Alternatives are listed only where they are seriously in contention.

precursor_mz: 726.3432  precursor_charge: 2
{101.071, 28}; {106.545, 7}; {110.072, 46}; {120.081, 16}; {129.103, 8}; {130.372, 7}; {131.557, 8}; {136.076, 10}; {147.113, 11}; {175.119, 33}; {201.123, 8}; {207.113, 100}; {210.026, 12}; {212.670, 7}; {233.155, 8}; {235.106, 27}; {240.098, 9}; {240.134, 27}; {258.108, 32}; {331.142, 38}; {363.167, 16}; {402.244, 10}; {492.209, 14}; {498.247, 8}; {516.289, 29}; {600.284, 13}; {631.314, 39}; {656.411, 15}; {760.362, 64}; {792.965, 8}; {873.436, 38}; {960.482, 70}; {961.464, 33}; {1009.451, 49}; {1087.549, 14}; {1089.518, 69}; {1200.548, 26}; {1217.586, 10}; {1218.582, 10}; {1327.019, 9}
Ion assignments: 101.07 is imm Q | 120.08 is imm F | 175.12 is y1 | 201.12 is int SL | 207.11 is a2 | 235.11 is b2 | 240.10 is int QE-H2O | 258.11 is int QE | 363.17 is b3 | 402.24 is y3 | 492.21 is b4 | 516.29 is y4 | 600.28 is y10-H2O^2+ | 631.31 is y5 | 760.36 is y6 | 873.44 is y7 | 960.48 is y8 | 1089.52 is y9 | 1200.55 is y10-NH3 | 1217.59 is y10 | 1218.58 is y10 13C
Match: SFQESLEDNQVR - near certain
Modified residues: none; Mass error: +2.1 ppm; Bonds covered: 9 of 11; Measured neutral mass: 1450.672 Da; Order taken from the database: S1-F2, Q10-V11

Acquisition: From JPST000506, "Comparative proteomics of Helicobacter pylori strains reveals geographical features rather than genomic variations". Conditions of this sample: organism: Helicobacter pylori. Proteins were subjected to digestion with trypsin.